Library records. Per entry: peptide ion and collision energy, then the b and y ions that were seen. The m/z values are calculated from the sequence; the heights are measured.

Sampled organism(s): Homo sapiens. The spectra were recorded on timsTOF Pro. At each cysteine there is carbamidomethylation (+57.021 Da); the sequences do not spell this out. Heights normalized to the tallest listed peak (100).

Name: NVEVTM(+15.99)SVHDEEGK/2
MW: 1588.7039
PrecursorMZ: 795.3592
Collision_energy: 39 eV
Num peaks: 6
343.161 82 b3
442.230 100 b4
462.219 58 y4
714.305 82 y6
900.406 77 y8
1148.489 61 y10

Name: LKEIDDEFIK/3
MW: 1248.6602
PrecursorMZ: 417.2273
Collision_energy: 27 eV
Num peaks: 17
204.136 39 y3^2
242.186 31 b2
260.197 78 y2
326.171 55 y5^2
371.229 54 b3
407.265 45 y3
484.313 51 b4
536.308 39 y4
568.795 61 y9^2
599.340 41 b5
651.335 100 y5
714.367 89 b6
766.362 9 y6
843.409 19 b7
879.446 53 y7
990.478 47 b8
1008.488 40 y8

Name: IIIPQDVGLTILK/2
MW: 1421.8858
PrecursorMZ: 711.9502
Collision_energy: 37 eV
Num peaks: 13
227.175 30 b2
340.259 38 b3
373.281 21 y3
474.329 29 y4
565.371 25 b5
587.413 15 y5
644.434 51 y6
743.503 49 y7
836.488 20 b8
858.529 24 y8
986.588 29 y9
1083.641 100 y10
1196.725 15 y11

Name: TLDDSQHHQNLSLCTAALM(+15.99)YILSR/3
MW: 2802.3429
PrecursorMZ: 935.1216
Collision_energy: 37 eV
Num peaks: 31
262.151 53 y2
375.235 75 y3
488.319 38 y4
577.816 70 y10^2
588.755 92 b10^2
645.297 100 b11^2
651.382 52 y5
657.831 41 y11^2
745.355 70 b13^2
797.342 26 b7
798.418 59 y6
825.370 48 b14^2
875.894 57 b15^2
911.413 29 b16^2
911.502 43 y7
934.401 77 b8
935.482 80 y16^2
946.931 29 b17^2
982.539 47 y8
1003.473 67 b18^2
1004.011 49 y17^2
1053.576 46 y9
1072.541 55 y18^2
1154.624 49 y10
1215.065 42 b21^2
1271.607 97 b22^2
1289.587 47 b11
1295.113 45 y22^2
1314.654 33 y11
1315.123 73 b23^2
1489.703 13 b13

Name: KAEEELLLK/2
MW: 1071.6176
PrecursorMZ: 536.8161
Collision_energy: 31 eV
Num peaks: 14
200.139 72 b2
260.197 98 y2
329.182 36 b3
373.281 42 y3
458.225 40 b4
486.365 53 y4
587.267 55 b5
615.408 42 y5
700.351 100 b6
744.450 45 y6
813.435 78 b7
873.493 62 y7
926.519 33 b8
944.530 46 y8

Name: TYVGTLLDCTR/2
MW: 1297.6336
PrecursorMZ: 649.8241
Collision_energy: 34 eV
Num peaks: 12
265.118 48 b2
276.167 25 y2
364.187 29 b3
421.208 35 b4
436.197 22 y3
551.224 42 y4
635.340 5 b6
664.308 52 y5
777.392 43 y6
878.440 25 y7
935.461 100 y8
1034.530 27 y9

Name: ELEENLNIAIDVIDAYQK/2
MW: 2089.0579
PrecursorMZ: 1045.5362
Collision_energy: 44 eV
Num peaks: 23
243.134 51 b2
275.171 88 y2
372.177 78 b3
438.235 98 y3
501.219 98 b4
509.272 49 y4
615.262 61 b5
624.299 12 y5
728.346 49 b6
737.383 27 y6
836.451 11 y7
842.389 52 b7
951.478 36 y8
955.473 54 b8
1026.510 100 b9
1064.562 50 y9
1135.599 49 y10
1139.594 44 b10
1248.683 11 y11
1254.621 27 b11
1353.690 16 b12
1362.726 50 y12
1475.810 24 y13

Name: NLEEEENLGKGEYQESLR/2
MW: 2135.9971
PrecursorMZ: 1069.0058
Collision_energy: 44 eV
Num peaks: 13
228.134 100 b2
288.203 39 y2
357.177 65 b3
486.219 69 b4
504.278 92 y4
615.262 85 b5
744.305 76 b6
795.400 82 y6
858.348 42 b7
971.432 14 b8
981.464 82 y8
1109.559 80 y9
1393.707 15 y12

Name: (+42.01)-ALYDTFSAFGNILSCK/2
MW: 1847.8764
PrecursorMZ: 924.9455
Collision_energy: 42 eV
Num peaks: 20
227.139 60 b2
307.143 46 y2
390.202 43 b3
394.175 77 y3
505.229 100 b4
507.260 59 y4
606.277 92 b5
620.344 75 y5
734.387 8 y6
753.345 42 b6
791.408 51 y7
840.377 40 b7
911.415 30 b8
938.476 46 y8
1009.514 17 y9
1058.483 15 b9
1096.546 37 y10
1243.614 32 y11
1342.631 22 b12
1344.662 8 y12

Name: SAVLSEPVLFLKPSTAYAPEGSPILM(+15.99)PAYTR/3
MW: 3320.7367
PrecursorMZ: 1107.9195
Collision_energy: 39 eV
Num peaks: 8
371.229 38 b4
587.304 59 b6
607.320 85 y5
724.366 95 y13^2
938.017 92 b18^2
980.523 71 y8
1164.608 100 y10
1213.625 45 y22^2

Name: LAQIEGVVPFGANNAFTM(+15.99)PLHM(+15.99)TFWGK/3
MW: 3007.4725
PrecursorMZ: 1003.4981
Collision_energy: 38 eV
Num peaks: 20
313.187 100 b3
426.271 83 b4
555.314 48 b5
612.335 55 b6
638.330 33 y5
711.404 88 b7
785.365 15 y6
810.472 94 b8
907.525 26 b9
922.424 19 y7
949.440 31 y16^2
977.951 35 y17^2
1054.593 31 b10
1100.011 69 y19^2
1132.561 31 y9
1149.545 40 y20^2
1199.080 36 y21^2
1227.590 97 y22^2
1292.112 74 y23^2
1348.654 33 y24^2